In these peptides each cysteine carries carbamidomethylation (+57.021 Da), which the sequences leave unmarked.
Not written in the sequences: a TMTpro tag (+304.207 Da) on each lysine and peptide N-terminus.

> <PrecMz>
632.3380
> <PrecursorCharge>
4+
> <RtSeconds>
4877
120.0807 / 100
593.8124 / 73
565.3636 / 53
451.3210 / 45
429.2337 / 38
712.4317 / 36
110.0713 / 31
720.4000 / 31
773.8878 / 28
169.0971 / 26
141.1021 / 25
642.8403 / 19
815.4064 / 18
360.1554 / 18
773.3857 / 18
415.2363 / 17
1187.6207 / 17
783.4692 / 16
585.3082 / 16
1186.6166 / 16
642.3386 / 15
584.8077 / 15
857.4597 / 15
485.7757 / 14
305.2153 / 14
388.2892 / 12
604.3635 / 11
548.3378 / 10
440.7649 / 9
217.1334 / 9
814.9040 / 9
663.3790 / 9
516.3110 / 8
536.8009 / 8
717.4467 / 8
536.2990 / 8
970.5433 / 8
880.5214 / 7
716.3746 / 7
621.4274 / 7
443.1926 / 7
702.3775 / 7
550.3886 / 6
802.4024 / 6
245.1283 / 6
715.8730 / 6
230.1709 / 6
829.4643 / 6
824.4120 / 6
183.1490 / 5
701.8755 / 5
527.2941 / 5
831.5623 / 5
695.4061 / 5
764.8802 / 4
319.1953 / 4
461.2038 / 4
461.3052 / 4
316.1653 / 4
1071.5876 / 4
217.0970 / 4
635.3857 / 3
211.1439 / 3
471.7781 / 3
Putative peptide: PNFGHLTDPFDTPAFNK
Estimated confidence: very strong
Chemical formula: C105[13C]14H174N24[15N]4O32
Precursor mass error: +1.1 ppm
Intensity explained: 85%
Source protein: Nardilysin (NRDC, O43847)
Species: Homo sapiens
Observed mass: 2525.323 Da
Order not fixed by the main ion series: P1-N2
Fragment matches: {"imm. H": 110.0713, "imm. F": 120.0807, "int. PA-CO": 141.1021, "int. PA": 169.0971, "int. PF-CO": 217.1334, "int. PF": 245.1283, "tag ion": 305.2153, "int. PAF": 316.1653, "int. DPF": 360.1554, "b5²⁺": 429.2337, "y5²⁺": 440.7649, "y1": 451.3210, "int. TDPF": 461.2038, "b6²⁺": 485.7757, "b2": 516.3110, "b7-H2O²⁺": 527.2941, "b7²⁺": 536.2990, "b7²⁺ M+1": 536.8009, "y2-NH3": 548.3378, "y2": 565.3636, "b8-H2O²⁺": 584.8077, "b8-H2O²⁺ M+1": 585.3082, "b8²⁺": 593.8124, "a3": 635.3857, "b9²⁺": 642.3386, "b9²⁺ M+1": 642.8403, "b3": 663.3790, "y3-NH3": 695.4061, "y3": 712.4317, "b10²⁺": 715.8730, "b10²⁺ M+1": 716.3746, "b4": 720.4000, "b11-NH3²⁺": 764.8802, "b11²⁺": 773.3857, "b11²⁺ M+1": 773.8878, "y4": 783.4692, "b12-H2O²⁺": 814.9040, "a5": 829.4643, "b5": 857.4597, "y5": 880.5214, "b6": 970.5433, "b7": 1071.5876, "b8": 1186.6166, "b8 M+1": 1187.6207}

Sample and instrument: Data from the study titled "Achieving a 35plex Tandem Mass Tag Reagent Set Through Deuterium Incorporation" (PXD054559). The sample material stems from Homo sapiens. Proteins were proteolysed with trypsin. The peptide ions were fragmented by HCD.